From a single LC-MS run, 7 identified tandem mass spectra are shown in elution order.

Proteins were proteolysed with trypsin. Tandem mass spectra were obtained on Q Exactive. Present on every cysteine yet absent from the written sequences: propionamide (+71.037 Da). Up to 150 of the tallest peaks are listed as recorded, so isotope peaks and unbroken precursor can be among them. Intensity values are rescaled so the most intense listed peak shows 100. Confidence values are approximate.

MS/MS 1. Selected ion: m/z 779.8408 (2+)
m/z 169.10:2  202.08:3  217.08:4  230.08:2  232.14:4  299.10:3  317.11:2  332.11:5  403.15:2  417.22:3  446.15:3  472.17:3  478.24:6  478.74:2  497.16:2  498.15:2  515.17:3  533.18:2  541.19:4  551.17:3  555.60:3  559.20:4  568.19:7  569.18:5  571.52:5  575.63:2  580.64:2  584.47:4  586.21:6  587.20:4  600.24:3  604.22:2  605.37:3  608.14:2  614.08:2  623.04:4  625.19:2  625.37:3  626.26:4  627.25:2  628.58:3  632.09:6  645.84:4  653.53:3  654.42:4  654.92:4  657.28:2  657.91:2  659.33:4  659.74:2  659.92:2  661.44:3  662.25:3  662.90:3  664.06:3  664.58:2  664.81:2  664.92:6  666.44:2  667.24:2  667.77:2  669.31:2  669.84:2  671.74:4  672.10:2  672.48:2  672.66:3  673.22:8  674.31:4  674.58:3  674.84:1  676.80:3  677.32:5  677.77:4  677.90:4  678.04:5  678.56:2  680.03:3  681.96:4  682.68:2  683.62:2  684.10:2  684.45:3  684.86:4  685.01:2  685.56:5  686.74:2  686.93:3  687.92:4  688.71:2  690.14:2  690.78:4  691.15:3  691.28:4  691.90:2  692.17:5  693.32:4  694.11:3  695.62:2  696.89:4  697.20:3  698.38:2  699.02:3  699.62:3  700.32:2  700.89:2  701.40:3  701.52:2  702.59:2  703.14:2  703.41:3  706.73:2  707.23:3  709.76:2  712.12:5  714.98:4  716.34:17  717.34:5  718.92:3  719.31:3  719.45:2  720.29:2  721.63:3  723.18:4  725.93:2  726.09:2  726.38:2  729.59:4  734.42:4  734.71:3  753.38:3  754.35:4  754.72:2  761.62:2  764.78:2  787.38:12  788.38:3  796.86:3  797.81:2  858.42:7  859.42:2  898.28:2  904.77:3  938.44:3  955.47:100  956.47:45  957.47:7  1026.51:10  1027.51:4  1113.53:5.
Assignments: y2+ (232.14); y4+ (417.22); y7+ (659.33); y8+ (716.34); y9+ (787.38); y10+ (858.42); y11+ (955.47); y11++ (478.24); y12+ (1026.51); y13+ (1113.53); b2+ (217.08); b3+ (332.11); b4+ (446.15); b5+ (533.18); b6+ (604.22); y11-NH3+ (938.44); b5-H2O+ (515.17); b6-H2O+ (586.21); b6-NH3+ (587.20); internal AP (169.10); internal NS (202.08); internal DN (230.08); internal DNS-H2O (299.10); internal DNS (317.11); y11++ isotope (478.74); y9+ isotope (788.38); y10+ isotope (859.42); y11+ isotope (956.47); y11+ 2nd isotope (957.47); y12+ isotope (1027.51)
ID: TDDNSAPAAGGNAANGR - high, 90%
Error: -6.2 ppm
Matched intensity: 44%
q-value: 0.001
Neutral mass: 1557.667 Da
Residues whose order the peaks leave open: T1-D2, G11-A13, A14-N15, G16-R17

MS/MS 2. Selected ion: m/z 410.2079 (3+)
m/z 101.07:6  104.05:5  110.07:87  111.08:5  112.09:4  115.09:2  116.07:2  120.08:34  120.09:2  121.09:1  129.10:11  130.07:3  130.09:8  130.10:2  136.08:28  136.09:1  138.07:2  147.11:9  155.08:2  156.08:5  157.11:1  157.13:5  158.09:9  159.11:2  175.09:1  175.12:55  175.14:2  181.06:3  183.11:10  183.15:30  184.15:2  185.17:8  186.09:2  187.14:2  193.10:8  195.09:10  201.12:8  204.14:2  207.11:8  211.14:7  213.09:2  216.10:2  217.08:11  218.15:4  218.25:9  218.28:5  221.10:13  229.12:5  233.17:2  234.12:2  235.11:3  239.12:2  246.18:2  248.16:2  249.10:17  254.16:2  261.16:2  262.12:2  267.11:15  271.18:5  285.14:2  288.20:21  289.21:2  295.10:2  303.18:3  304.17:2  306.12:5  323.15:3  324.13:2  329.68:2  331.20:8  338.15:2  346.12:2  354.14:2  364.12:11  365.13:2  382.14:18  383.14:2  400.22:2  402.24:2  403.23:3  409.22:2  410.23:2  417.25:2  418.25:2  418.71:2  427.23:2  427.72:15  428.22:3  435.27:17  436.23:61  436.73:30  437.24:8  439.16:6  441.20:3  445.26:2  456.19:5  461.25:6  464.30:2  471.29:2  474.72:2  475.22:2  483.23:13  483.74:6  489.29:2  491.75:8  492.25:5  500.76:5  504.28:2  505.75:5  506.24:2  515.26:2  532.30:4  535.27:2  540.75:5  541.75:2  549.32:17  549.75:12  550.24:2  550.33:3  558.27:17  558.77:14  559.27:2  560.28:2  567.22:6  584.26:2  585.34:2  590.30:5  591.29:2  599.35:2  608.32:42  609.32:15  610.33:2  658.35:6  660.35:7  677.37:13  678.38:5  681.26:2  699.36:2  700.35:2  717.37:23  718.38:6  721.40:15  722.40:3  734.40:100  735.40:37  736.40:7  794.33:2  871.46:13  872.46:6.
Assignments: y1+ (175.12); y2+ (288.20); y3+ (435.27); y5+ (677.37); y6+ (734.40); y7+ (871.46); y7++ (436.23); y8++ (500.76); y9++ (558.27); b2+ (229.12); y1-H2O+ (157.11); y1-NH3+ (158.09); y2-NH3+ (271.18); y3-NH3+ (418.25); y5-NH3+ (660.35); y6-NH3+ (717.37); y7-NH3++ (427.72); y8-H2O++ (491.75); y9-NH3++ (549.75); a2+ (201.12); internal GQ (186.09); internal HG (195.09); internal FI-CO (233.17); internal NF-CO (234.12); internal EH-CO (239.12); internal EH-H2O (249.10); internal FI (261.16); internal NF (262.12); internal EH (267.11); internal EHG-H2O (306.12); internal HGQ (323.15); internal EHG (324.13); internal DEH-H2O (364.12); internal DEH (382.14); internal DEHG (439.16); imm(Q) (101.07); imm(H) (110.07); imm(R-NH3) (112.09); imm(F) (120.08); imm(H) isotope (111.08); imm(F) isotope (121.09); y2+ isotope (289.21); internal DEH-H2O isotope (365.13); internal DEH isotope (383.14); y7-NH3++ isotope (428.22); y7++ isotope (436.73); y8-H2O++ isotope (492.25); y9++ isotope (558.77); y9++ 2nd isotope (559.27); y5+ isotope (678.38); y6-NH3+ isotope (718.38); y6+ isotope (735.40); y6+ 2nd isotope (736.40); y7+ isotope (872.46)
ID: LDEHGQNFIR - very high, 99%
Error: +1.8 ppm
Matched intensity: 61%
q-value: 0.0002
Neutral mass: 1227.602 Da
Residues whose order the peaks leave open: Q6-N7

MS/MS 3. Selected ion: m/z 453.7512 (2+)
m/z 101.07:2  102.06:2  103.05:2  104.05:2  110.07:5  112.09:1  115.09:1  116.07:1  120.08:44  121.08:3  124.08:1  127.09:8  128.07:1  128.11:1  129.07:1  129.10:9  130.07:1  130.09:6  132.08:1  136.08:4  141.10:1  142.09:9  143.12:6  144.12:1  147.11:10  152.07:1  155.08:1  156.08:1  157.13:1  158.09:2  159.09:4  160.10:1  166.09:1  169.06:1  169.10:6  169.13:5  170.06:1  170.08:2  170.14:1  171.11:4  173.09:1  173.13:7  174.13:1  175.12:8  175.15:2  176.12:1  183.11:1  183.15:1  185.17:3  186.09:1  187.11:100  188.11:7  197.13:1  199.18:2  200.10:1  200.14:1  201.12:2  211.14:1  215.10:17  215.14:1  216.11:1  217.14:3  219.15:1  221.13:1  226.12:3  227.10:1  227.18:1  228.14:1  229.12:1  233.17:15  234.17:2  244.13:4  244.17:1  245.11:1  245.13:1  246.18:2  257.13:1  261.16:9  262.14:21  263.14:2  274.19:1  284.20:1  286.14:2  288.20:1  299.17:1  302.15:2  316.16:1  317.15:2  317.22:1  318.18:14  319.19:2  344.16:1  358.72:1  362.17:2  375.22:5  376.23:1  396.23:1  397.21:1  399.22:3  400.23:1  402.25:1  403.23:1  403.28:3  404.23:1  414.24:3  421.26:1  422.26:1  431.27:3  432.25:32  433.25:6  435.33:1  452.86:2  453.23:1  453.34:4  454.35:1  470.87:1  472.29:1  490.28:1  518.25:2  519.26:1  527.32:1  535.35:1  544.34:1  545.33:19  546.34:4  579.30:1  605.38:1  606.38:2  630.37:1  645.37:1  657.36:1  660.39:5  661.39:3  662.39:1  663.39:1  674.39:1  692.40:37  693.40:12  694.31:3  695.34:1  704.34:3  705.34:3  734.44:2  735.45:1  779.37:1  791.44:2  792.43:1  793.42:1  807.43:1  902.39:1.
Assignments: y1+ (147.11); y2+ (262.14); y3+ (375.22); y4+ (432.25); y5+ (545.33); y6+ (692.40); b2+ (215.10); b3+ (362.17); y1-H2O+ (129.10); y1-NH3+ (130.09); y2-H2O+ (244.13); y2-NH3+ (245.11); y4-H2O+ (414.24); y5-H2O+ (527.32); y6-H2O+ (674.39); b3-H2O+ (344.16); a2+ (187.11); internal LD-CO (201.12); internal LD (229.12); internal FL-CO (233.17); internal FL (261.16); internal LGL (284.20); internal GLD (286.14); internal FLG (318.18); internal LGLD (399.22); internal FLGL (431.27); imm(F) (120.08); imm(F) isotope (121.08); a2+ isotope (188.11); b2+ isotope (216.11); internal FL-CO isotope (234.17); y2-H2O+ isotope (245.13); y2+ isotope (263.14); internal FLG isotope (319.19); y3+ isotope (376.23); internal LGLD isotope (400.23); y4+ isotope (433.25); y6+ isotope (693.40)
ID: DVFLGLDK - very high, 99%
Error: +2.2 ppm
Matched intensity: 67%
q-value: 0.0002
Neutral mass: 905.488 Da
Residues whose order the peaks leave open: D1-V2
Likely interfering peptide: GIQALFVR, charge 2, m/z 452.27; its peaks: b2+ (171.11); y1+ (175.12); y2+ (274.19); b3+ (299.17); y3+ (421.26); y5+ (605.38); b6+ (630.37)

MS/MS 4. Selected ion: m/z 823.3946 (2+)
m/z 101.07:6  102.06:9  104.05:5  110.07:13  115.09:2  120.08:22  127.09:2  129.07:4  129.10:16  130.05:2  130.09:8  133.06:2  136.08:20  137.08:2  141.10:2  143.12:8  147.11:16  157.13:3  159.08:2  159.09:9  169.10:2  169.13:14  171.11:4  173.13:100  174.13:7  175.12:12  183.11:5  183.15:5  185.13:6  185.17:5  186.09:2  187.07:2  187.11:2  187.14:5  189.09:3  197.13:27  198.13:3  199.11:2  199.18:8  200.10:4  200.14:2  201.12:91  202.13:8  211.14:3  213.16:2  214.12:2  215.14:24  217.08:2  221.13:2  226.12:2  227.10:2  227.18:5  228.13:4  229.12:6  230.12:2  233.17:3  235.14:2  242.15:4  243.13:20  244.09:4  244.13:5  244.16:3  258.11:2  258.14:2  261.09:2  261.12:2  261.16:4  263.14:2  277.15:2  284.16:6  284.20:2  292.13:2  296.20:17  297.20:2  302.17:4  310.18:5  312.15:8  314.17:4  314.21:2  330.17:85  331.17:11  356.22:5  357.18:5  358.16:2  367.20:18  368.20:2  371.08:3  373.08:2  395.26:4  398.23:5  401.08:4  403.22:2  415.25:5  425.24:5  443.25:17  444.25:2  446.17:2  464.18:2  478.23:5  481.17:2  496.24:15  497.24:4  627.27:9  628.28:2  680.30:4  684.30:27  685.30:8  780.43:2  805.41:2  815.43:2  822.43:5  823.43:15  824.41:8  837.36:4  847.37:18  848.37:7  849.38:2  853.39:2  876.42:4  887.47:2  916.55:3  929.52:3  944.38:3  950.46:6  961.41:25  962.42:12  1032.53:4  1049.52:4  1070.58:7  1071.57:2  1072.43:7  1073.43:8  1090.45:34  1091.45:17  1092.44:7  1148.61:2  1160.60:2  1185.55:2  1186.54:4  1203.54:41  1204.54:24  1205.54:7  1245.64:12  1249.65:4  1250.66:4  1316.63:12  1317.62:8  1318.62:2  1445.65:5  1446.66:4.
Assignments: y1+ (147.11); y2+ (310.18); y3+ (367.20); y4+ (496.24); y5+ (627.27); y6+ (684.30); y7+ (847.37); y8+ (961.41); y9+ (1090.45); y10+ (1203.54); y11+ (1316.63); y12+ (1445.65); b2+ (201.12); b3+ (330.17); b4+ (443.25); y1-H2O+ (129.10); y1-NH3+ (130.09); y4-H2O+ (478.23); y8-NH3+ (944.38); y9-NH3+ (1073.43); b2-H2O+ (183.11); b3-H2O+ (312.15); b4-H2O+ (425.24); a2+ (173.13); a3+ (302.17); a4+ (415.25); internal EG-CO (159.08); internal EG (187.07); internal IL-CO (199.18); internal LE-CO (215.14); internal IL (227.18); internal LE (243.13); internal EN (244.09); internal ME (261.09); internal LEI (356.22); internal LEN (357.18); imm(E) (102.06); imm(M) (104.05); imm(Y) (136.08); imm(Y) isotope (137.08); a2+ isotope (174.13); b2+ isotope (202.13); internal LE isotope (244.13); b3+ isotope (331.17); y3+ isotope (368.20); b4+ isotope (444.25); y4+ isotope (497.24); y5+ isotope (628.28); y6+ isotope (685.30); y7+ isotope (848.37); y8+ isotope (962.42); y9+ isotope (1091.45); y10+ isotope (1204.54); y10+ 2nd isotope (1205.54); y12+ isotope (1446.66)
ID: SLEILENYGMEGYK - very high, 99%
Error: +2.5 ppm
Matched intensity: 66%
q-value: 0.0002
Neutral mass: 1644.775 Da
Residues whose order the peaks leave open: S1-L2

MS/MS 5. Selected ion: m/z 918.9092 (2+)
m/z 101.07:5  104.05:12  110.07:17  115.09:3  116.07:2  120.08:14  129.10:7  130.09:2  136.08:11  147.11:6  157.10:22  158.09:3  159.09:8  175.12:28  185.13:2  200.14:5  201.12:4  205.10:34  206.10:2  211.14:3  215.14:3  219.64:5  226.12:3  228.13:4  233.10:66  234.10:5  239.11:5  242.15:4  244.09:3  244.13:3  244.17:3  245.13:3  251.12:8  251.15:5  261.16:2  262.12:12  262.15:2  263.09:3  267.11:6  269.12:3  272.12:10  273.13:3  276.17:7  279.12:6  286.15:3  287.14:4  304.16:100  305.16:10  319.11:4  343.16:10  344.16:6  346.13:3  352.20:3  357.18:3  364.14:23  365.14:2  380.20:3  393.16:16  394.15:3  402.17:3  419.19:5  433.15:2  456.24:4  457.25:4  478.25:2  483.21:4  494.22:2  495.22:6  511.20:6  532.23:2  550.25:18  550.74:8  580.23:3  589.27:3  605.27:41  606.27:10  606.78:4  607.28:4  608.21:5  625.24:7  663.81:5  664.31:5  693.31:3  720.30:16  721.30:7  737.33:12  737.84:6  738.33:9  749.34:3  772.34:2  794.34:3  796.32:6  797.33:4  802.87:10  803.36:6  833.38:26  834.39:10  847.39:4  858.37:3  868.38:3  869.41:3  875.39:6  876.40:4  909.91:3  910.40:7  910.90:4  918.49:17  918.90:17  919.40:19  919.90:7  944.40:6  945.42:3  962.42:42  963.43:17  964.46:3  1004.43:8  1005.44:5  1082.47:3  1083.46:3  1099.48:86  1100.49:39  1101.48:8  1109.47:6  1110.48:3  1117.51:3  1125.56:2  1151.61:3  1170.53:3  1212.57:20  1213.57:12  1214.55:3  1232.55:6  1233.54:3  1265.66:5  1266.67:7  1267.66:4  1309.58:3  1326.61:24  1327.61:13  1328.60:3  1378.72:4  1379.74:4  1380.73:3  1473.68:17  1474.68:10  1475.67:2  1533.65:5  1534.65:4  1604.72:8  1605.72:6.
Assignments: y1+ (175.12); y2+ (304.16); y3+ (419.19); y4+ (605.27); y5+ (720.30); y6+ (833.38); y7+ (962.42); y8+ (1099.48); y8++ (550.25); y9+ (1212.57); y9++ (606.78); y10+ (1326.61); y10++ (663.81); y11+ (1473.68); y12+ (1604.72); y12++ (802.87); y13++ (868.38); b2+ (233.10); b3+ (364.14); b4+ (511.20); b5+ (625.24); b6+ (738.33); b7+ (875.39); b8+ (1004.43); b9+ (1117.51); b10+ (1232.55); b12+ (1533.65); y1-NH3+ (158.09); y2-H2O+ (286.15); y2-NH3+ (287.14); y10-NH3+ (1309.58); b3-H2O+ (346.13); b7-NH3+ (858.37); a2+ (205.10); a4+ (483.21); a7+ (847.39); precursor-H2O++ (909.91); precursor++ (918.90); internal NI-CO (200.14); internal NI (228.13); internal HE-CO (239.11); internal MF-CO (251.12); internal IH (251.15); internal FN (262.12); internal MM (263.09); internal HE (267.11); internal MF (279.12); internal IHE (380.20); internal MFN (393.16); internal HELD (495.22); imm(M) (104.05); imm(H) (110.07); imm(F) (120.08); imm(W) (159.09); a2+ isotope (206.10); b2+ isotope (234.10); y2+ isotope (305.16); b3+ isotope (365.14); y8++ isotope (550.74); y4+ isotope (606.27); y9++ isotope (607.28); y10++ isotope (664.31); y5+ isotope (721.30); y6+ isotope (834.39); precursor++ isotope (919.40); precursor++ 2nd isotope (919.90); y7+ isotope (963.43); b8+ isotope (1005.44); y8+ isotope (1100.49); y9+ isotope (1213.57); b10+ isotope (1233.54); y10+ isotope (1327.61); y11+ isotope (1474.68); y11+ 2nd isotope (1475.67); b12+ isotope (1534.65); y12+ isotope (1605.72)
ID: TMMFNIHELDWDER - very high, 99%
Error: +3.7 ppm
Matched intensity: 75%
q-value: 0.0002
Neutral mass: 1835.804 Da
Residues whose order the peaks leave open: none

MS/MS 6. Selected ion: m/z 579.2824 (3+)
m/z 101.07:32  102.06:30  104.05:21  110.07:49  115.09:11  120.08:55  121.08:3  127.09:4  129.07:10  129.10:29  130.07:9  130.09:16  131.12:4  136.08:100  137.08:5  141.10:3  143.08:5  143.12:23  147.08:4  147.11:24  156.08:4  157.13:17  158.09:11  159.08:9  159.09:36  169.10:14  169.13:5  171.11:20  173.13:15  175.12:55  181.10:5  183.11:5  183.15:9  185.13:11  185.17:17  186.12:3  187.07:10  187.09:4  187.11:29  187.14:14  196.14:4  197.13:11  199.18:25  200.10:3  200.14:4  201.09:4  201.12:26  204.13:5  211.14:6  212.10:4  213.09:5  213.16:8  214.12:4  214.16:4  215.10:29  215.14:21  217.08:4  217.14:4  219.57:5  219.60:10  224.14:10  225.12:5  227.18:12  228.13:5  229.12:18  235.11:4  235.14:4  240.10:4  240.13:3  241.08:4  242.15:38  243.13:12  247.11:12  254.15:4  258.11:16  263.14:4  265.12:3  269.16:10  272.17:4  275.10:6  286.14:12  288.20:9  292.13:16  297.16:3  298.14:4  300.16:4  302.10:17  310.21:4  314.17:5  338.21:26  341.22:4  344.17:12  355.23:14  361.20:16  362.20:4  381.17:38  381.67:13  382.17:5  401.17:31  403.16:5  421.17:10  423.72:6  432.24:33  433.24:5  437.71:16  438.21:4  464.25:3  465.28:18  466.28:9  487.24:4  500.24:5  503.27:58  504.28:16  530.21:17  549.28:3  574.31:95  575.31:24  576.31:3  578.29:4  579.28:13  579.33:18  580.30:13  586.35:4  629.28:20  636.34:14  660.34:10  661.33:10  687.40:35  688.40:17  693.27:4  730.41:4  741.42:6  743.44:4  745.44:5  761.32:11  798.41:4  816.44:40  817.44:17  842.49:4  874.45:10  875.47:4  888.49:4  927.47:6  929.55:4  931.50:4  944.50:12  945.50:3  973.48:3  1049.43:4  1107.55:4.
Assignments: y1+ (175.12); y2+ (361.20); y3+ (432.24); y4+ (503.27); y5+ (574.31); y6+ (687.40); y7+ (816.44); y8+ (944.50); y9+ (1107.55); b2+ (215.10); b3+ (286.14); b4+ (401.17); b5+ (500.24); b6+ (629.28); b9+ (1049.43); y1-NH3+ (158.09); y2-NH3+ (344.17); y8-NH3+ (927.47); a2+ (187.11); precursor+++ (579.28); internal AAA (214.12); internal DAD (302.10); internal ELA (314.17); internal EYQ-H2O (403.16); internal EYQ (421.17); imm(Q) (101.07); imm(E) (102.06); imm(Y) (136.08); imm(W) (159.09); imm(Y) isotope (137.08); y2+ isotope (362.20); y3+ isotope (433.24); y4+ isotope (504.28); y5+ isotope (575.31); y5+ 2nd isotope (576.31); y6+ isotope (688.40); y7+ isotope (817.44)
ID: VDADVEYQELAAAWR - very high, 99%
Error: +2.3 ppm
Matched intensity: 43%
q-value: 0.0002
Neutral mass: 1734.825 Da
Residues whose order the peaks leave open: V1-D2

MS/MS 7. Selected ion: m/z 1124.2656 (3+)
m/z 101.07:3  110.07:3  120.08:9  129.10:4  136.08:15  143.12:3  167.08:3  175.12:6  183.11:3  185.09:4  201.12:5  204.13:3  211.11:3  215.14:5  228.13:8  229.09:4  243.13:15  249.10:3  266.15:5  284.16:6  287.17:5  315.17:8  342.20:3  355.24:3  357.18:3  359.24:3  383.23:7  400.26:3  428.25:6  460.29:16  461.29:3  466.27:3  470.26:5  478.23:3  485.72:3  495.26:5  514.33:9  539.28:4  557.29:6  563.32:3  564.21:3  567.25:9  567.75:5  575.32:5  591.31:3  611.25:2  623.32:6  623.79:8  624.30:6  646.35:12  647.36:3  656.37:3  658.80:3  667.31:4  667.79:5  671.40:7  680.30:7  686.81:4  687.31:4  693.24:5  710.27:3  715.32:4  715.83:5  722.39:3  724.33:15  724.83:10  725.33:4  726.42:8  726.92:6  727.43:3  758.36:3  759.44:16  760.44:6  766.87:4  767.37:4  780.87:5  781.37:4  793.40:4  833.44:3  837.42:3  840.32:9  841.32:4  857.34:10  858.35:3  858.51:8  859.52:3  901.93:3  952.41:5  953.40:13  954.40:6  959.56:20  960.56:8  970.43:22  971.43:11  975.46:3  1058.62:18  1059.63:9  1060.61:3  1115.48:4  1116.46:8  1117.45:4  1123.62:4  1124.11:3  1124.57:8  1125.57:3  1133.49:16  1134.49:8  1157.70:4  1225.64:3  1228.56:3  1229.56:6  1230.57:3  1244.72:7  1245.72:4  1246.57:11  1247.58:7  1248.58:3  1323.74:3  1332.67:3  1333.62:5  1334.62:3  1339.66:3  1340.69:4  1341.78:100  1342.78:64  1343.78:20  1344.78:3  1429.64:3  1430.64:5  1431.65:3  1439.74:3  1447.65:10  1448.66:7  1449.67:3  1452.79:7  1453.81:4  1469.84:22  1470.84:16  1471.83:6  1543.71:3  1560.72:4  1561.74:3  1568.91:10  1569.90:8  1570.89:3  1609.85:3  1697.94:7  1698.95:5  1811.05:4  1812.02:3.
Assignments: y1+ (175.12); y3+ (359.24); y4+ (460.29); y5+ (575.32); y6+ (646.35); y7+ (759.44); y8+ (858.51); y9+ (959.56); y10+ (1058.62); y11+ (1157.70); y12+ (1244.72); y13+ (1341.78); y13++ (671.40); y14+ (1469.84); y15+ (1568.91); y16+ (1697.94); y17+ (1811.05); b6+ (710.27); b7+ (857.34); b8+ (970.43); b8++ (485.72); b9+ (1133.49); b9++ (567.25); b10+ (1246.57); b10++ (623.79); b11+ (1333.62); b11++ (667.31); b13+ (1447.65); b13++ (724.33); b14+ (1560.72); b14++ (780.87); b15++ (837.42); b16++ (901.93); y6-NH3++ (315.17); y14-NH3+ (1452.79); y14-H2O++ (726.42); b2-NH3+ (249.10); b5-NH3+ (564.21); b6-NH3+ (693.24); b7-NH3+ (840.32); b8-H2O+ (952.41); b8-NH3+ (953.40); b9-H2O+ (1115.48); b9-NH3+ (1116.46); b10-H2O+ (1228.56); b10-NH3+ (1229.56); b11-NH3++ (658.80); b12-H2O++ (686.81); b13-H2O+ (1429.64); b13-NH3+ (1430.64); b13-H2O++ (715.32); b13-NH3++ (715.83); b14-NH3+ (1543.71); a1+ (101.07); internal PS-H2O (167.08); internal LS-H2O (183.11); internal PS (185.09); internal LS (201.12); internal LE-CO (215.14); internal VQ (228.13); internal LE (243.13); internal PSV-H2O (266.15); internal PSV (284.16); internal LEV (342.20); internal EVQ (357.18); internal PSVV (383.23); internal LEVQ (470.26); imm(H) (110.07); imm(F) (120.08); imm(Y) (136.08); y4+ isotope (461.29); b9++ isotope (567.75); b10++ isotope (624.30); y6+ isotope (647.36); b12-H2O++ isotope (687.31); b13++ isotope (724.83); b13++ 2nd isotope (725.33); y14-H2O++ isotope (726.92); y7+ isotope (760.44); b14++ isotope (781.37); b7-NH3+ isotope (841.32); b7+ isotope (858.35); b8-NH3+ isotope (954.40); y9+ isotope (960.56); b8+ isotope (971.43); y10+ isotope (1059.63); b9+ isotope (1134.49); b10-NH3+ isotope (1230.57); y12+ isotope (1245.72); b11+ isotope (1334.62); y13+ isotope (1342.78); y13+ 2nd isotope (1343.78); y13+ 3rd isotope (1344.78); b13-NH3+ isotope (1431.65); b13+ isotope (1448.66); b13+ 2nd isotope (1449.67); y14-NH3+ isotope (1453.81); y14+ isotope (1470.84); y14+ 2nd isotope (1471.83); y15+ isotope (1569.90); y16+ isotope (1698.95)
ID: QHGEEEFIYLSGGILEVQPSVVTVLADTAIR - high, 90%
Error: +8.7 ppm
Matched intensity: 82%
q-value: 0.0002
Neutral mass: 3369.775 Da
Residues whose order the peaks leave open: Q1-E6, A29-I30
Likely interfering peptide: NNNFFGLVDGLNFAVQYQGK, charge 2, m/z 1123.06; its peaks: y2+ (204.13); b2+ (229.09); y4+ (495.26); y5+ (623.32); y6+ (722.39); y12+ (1339.66)